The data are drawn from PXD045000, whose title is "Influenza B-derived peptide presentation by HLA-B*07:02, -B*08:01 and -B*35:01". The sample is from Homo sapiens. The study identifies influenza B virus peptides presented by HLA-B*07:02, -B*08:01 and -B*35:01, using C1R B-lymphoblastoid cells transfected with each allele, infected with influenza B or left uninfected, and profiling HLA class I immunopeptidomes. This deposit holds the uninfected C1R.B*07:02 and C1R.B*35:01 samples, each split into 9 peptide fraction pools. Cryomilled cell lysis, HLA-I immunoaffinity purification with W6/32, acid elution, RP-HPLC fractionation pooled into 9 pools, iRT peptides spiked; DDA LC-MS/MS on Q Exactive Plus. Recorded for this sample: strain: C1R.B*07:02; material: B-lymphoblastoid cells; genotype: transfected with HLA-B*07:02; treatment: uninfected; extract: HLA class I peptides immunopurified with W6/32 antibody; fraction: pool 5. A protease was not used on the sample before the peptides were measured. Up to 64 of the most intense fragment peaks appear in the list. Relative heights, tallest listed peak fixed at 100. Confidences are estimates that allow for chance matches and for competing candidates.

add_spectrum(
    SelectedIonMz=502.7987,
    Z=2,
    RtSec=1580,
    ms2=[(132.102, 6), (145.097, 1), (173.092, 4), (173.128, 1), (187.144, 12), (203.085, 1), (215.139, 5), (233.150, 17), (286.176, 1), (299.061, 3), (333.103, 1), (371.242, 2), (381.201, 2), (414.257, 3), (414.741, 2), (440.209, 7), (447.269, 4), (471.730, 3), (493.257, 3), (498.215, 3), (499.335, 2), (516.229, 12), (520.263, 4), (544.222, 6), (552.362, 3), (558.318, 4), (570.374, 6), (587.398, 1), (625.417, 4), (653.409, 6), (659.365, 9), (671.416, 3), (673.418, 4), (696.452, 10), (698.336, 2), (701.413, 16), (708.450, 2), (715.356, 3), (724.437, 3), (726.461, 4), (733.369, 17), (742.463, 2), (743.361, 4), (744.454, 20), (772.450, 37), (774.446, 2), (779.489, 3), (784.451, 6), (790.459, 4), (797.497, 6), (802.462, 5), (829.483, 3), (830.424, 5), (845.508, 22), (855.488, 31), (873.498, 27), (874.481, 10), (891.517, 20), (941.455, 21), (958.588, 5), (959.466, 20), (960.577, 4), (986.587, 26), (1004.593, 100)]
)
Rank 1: TIRKAMATL
How sure: confident
Next best: none
Modifications: none
Elemental formula: C43H81N13O12S
Theoretical neutral mass: 1003.5848 Da
Explained intensity: 54%
Bond coverage: 7 of 8
Protein: Breast cancer metastasis-suppressor 1-like protein (BRMS1L, Q5PSV4)
Location: 226-234
Measured neutral mass: 1003.583 Da
Interpreted peaks: y1 = 132.102, a2 = 187.144, b2 = 215.139, y2 = 233.150, y3-H2O = 286.176, b3 = 371.242, b4 = 499.335, b5-H2O = 552.362, b5 = 570.374, a6 = 673.418, b6 = 701.413, a7 = 744.454, b7 = 772.450, y7 = 790.459, a8 = 845.508, b8-H2O = 855.488, b8 = 873.498, precursor = 1004.593